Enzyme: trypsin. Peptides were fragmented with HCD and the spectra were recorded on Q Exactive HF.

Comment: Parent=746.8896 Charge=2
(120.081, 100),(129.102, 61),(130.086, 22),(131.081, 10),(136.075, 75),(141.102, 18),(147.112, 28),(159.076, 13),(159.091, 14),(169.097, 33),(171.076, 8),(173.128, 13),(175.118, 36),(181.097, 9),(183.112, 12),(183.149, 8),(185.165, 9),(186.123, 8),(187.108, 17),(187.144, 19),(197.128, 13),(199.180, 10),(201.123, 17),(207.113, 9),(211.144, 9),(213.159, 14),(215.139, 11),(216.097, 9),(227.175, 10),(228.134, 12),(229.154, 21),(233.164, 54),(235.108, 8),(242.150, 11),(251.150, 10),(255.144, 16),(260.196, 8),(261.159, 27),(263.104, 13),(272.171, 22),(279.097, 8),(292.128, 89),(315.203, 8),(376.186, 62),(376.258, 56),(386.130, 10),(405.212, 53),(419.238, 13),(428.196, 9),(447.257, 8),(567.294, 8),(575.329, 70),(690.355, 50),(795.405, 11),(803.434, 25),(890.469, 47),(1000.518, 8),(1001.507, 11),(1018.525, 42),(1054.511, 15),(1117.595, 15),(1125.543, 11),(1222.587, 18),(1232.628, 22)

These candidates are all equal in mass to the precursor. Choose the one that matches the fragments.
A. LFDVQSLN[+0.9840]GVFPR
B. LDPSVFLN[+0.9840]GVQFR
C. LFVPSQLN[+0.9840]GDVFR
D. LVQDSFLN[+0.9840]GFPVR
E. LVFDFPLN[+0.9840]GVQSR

It is A, LFDVQSLN[+0.9840]GVFPR. The matched b and y ions number 11 for A, 2 for B, 5 for C, 5 for D and 5 for E.

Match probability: 0.99
Peak annotations: 120.08 (imm F), 173.13 (SL-CO internal), 175.12 (y(1)), 183.11 (SL-H2O internal), 201.12 (SL internal), 216.10 (QS internal), 228.13 (VQ internal), 233.16 (a(2)), 235.11 (FD-CO internal), 255.14 (y(2)-NH3), 261.16 (b(2)), 263.10 (FD internal), 272.17 (y(2)), 376.19 (b(3)), 419.24 (y(3)), 575.33 (y(5)), 803.43 (b(7)), 890.47 (y(8)), 1000.52 (y(9)-H2O), 1001.51 (y(9)-NH3), 1018.53 (y(9)), 1117.60 (y(10)), 1232.63 (y(11))